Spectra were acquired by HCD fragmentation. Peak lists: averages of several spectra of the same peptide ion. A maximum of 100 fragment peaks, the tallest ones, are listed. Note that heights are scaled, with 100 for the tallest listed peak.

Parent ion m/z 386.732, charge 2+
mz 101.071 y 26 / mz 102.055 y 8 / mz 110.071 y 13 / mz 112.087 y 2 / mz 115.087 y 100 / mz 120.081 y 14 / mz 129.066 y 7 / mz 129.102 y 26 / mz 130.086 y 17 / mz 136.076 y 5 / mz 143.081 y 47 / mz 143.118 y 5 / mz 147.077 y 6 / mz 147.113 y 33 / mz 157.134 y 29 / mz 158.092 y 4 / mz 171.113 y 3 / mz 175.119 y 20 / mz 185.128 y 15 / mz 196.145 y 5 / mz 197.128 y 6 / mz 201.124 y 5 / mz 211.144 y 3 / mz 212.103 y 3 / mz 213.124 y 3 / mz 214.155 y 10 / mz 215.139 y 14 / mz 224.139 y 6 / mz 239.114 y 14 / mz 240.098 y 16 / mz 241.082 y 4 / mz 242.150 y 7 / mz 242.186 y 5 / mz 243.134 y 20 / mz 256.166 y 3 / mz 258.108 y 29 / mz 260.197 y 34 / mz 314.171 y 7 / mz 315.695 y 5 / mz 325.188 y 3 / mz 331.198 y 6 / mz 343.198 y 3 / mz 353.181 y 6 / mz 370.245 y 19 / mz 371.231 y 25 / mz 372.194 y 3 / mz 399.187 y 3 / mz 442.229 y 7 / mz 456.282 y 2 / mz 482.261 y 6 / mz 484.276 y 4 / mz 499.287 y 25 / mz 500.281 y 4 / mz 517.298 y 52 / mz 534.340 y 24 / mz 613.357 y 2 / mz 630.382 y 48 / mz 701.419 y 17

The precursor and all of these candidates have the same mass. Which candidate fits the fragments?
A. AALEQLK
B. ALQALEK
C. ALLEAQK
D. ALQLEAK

A. Matched b and y fragment ions: 8 for A, 3 for B, 3 for C and 3 for D.

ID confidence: secure, 99%
Explained peaks:
115.087 → a2
517.298 → y4
630.382 → y5
143.081 → b2
260.197 → y2
147.113 → y1
157.134 → internal AL-CO
258.108 → internal EQ
101.071 → immonium Q
129.102 → y1-H2O
371.231 → y3-NH3
499.287 → y4-H2O
243.134 → internal LE
370.245 → y3-H2O
701.419 → y6
130.086 → y1-NH3
240.098 → internal EQ-H2O
185.128 → internal AL
215.139 → internal LE-CO
214.155 → internal QL-CO
102.055 → immonium E
314.171 → internal ALE
242.150 → internal QL
442.229 → internal ALEQ
315.695 → y5^2+
242.186 → y2-H2O
484.276 → internal LEQL
256.166 → b3
613.357 → y5-NH3